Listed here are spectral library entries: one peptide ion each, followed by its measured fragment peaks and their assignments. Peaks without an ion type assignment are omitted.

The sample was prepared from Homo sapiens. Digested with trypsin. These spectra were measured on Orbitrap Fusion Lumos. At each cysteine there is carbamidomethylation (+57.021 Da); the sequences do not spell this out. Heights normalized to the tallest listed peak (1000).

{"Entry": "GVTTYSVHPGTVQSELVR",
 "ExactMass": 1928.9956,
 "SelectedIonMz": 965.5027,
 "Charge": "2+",
 "peakList": {"175.119": [39, "y1"],"324.167": [35, "SVH internal"],"341.185": [50, "b4-H2O"],"504.249": [43, "b5-H2O"],"603.341": [34, "y5"],"611.834": [73, "y11(2+)"],"704.885": [48, "y13(2+)"],"714.377": [54, "y6-NH3"],"817.422": [47, "a8"],"827.398": [38, "b8-H2O"],"845.414": [188, "b8"],"887.453": [51, "y16(2+)"],"956.485": [48, "precursor-H2O(2+)"],"956.999": [58, "precursor-NH3(2+)"],"988.550": [62, "y9"],"1085.594": [1000, "y10"],"1222.651": [375, "y11"],"1321.715": [75, "y12"],"1408.751": [149, "y13"],"1571.824": [50, "y14"]}}
Chance of being right: 99%